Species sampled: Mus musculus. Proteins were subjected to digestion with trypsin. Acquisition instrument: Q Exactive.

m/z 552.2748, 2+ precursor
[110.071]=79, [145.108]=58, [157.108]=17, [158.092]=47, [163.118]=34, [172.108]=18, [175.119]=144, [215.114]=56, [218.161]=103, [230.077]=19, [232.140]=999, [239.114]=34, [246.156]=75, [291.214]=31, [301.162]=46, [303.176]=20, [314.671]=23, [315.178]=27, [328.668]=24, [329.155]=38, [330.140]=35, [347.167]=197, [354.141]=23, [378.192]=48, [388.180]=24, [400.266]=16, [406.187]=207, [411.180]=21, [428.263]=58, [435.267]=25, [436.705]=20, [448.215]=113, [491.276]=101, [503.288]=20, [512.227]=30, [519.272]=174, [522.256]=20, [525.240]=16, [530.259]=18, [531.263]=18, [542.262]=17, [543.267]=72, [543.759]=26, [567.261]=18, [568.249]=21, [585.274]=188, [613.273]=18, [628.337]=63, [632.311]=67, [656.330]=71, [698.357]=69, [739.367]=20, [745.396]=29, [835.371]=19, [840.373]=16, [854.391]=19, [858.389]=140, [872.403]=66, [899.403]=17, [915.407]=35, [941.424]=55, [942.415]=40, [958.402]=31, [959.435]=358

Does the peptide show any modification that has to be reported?
Yes. Reportable: an iTRAQ 4-plex tag on the N-terminus, carbamidomethylation on C2 and deamidation on N6.

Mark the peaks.
m/z 175.119: y1 +R
m/z 232.140: y2 +G
m/z 347.167: y3 +N(deam)
m/z 448.215: y4 +T
m/z 585.274: y5 +H
m/z 698.357: y6 +I
m/z 858.389: y7 +C(cam)
m/z 246.156: b1 +(itraq4)-T
m/z 406.187: b2 +C(cam)
m/z 519.272: b3 +I
m/z 656.330: b4 +H
m/z 328.668: b4^2
m/z 872.403: b6 +TN(deam)
m/z 436.705: b6^2
m/z 157.108: y1-H2O
m/z 158.092: y1-NH3
m/z 215.114: y2-NH3
m/z 329.155: y3-H2O
m/z 330.140: y3-NH3
m/z 567.261: y5-H2O
m/z 568.249: y5-NH3
m/z 840.373: y7-H2O
m/z 388.180: b2-H2O
m/z 739.367: b5-H2O
m/z 854.391: b6-H2O
m/z 218.161: a1
m/z 378.192: a2
m/z 491.276: a3
m/z 628.337: a4
m/z 543.267: p-H2O^2
m/z 543.759: p-NH3^2
m/z 239.114: internal HT
m/z 354.141: internal HTN(deam)
m/z 411.180: internal C(cam)IH
m/z 512.227: internal C(cam)IHT
m/z 110.071: imm. H
m/z 145.108: tag ion

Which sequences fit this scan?
(itraq4)-TC(cam)IHTN(deam)GR, probability 0.99